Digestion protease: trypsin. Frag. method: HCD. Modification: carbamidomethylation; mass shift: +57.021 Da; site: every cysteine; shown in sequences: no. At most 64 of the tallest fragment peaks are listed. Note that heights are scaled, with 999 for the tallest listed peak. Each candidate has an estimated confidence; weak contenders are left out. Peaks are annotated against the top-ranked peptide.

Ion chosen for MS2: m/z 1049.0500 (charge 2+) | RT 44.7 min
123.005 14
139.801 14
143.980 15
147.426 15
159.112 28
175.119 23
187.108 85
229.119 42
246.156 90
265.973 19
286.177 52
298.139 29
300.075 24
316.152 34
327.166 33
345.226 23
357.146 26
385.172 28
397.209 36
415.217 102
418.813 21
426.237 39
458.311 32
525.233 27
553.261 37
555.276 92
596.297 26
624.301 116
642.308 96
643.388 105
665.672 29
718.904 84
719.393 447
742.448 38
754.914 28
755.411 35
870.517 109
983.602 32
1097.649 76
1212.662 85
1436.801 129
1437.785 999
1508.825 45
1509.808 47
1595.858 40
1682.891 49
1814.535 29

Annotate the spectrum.
1437.785 -> y14; 719.393 -> y14^2; 870.517 -> y8; 643.388 -> y6; 415.217 -> b4; 642.308 -> b7-H2O; 246.156 -> y2; 1212.662 -> y11; 187.108 -> b2; 1097.649 -> y10; 286.177 -> b3; 1682.891 -> y17; 1508.825 -> y15; 229.119 -> int(VE); 1595.858 -> y16; 742.448 -> y7; 397.209 -> b4-H2O; 755.411 -> y15^2 iso1; 316.152 -> int(VES); 458.311 -> y4; 983.602 -> y9; 298.139 -> int(VES-H2O); 159.112 -> a2; 754.914 -> y15^2; 345.226 -> y3; 175.119 -> y1

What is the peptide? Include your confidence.
SVVESSAPGAN[+0.9840]NLQVNALVAR (confidence 95%)

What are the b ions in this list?
b2, b3 and b4.

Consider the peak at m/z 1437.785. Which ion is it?
m/z 1437.785 represents y14, namely the last 14 residues (PGANNLQVNALVAR), charge 1+.